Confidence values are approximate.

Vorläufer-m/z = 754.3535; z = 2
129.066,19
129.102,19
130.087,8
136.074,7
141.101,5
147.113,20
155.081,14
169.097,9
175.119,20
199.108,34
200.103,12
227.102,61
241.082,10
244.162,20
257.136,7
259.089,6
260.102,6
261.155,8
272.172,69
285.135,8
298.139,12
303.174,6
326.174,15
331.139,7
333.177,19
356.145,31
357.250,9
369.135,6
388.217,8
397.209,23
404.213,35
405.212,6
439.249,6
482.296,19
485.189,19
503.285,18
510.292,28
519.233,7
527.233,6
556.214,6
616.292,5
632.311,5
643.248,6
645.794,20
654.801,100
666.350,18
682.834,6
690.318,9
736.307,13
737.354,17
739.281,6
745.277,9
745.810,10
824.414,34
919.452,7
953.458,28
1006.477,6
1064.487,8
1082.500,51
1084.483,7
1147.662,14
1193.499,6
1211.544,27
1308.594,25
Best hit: GAAPEEESAYVAGEK
Match probability: 0.99
PTMs: none | Formula: C64H98N16O26 | Monoisotopic mass: 1506.6838 Da | Precursor mass error: +5.7 ppm | Protein's organism: Homo sapiens | Precursor neutral mass: 1506.692 Da | Termini: one end was not made by the enzyme
Fragment matches: 129.07: b2; 129.10: y1-H2O; 130.09: y1-NH3; 136.07: imm(Y); 141.10: AP-CO internal; 147.11: y1; 169.10: AP internal; 199.11: PE-CO internal; 200.10: b3; 227.10: PE internal; 298.14: APE internal; 333.18: y3; 356.15: PEE internal; 404.21: y4; 405.21: AYVA internal; 485.19: PEEE internal; 503.29: y5; 645.79: y12-H2O(2+); 654.80: y12(2+); 666.35: y6; 690.32: y13(2+); 824.41: y8; 953.46: y9; 1064.49: y10-H2O; 1082.50: y10; 1211.54: y11; 1308.59: y12

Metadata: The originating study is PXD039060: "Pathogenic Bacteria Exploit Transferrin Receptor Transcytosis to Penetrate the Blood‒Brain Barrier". Origin (species): Homo sapiens. Bacteria cross-linked to magnetic beads infected HBMECs (4 h); cells lysed by needle, bacteria-containing vesicles isolated magnetically, boiled in SDS buffer, SDS-PAGE; LC-MS/MS on Q Exactive HF, Proteome Discoverer. Experimental condition: strain: HBMEC (human brain microvascular endothelial cells). Protein digestion was performed with trypsin. Instrument: Q Exactive HF; fragmentation: HCD.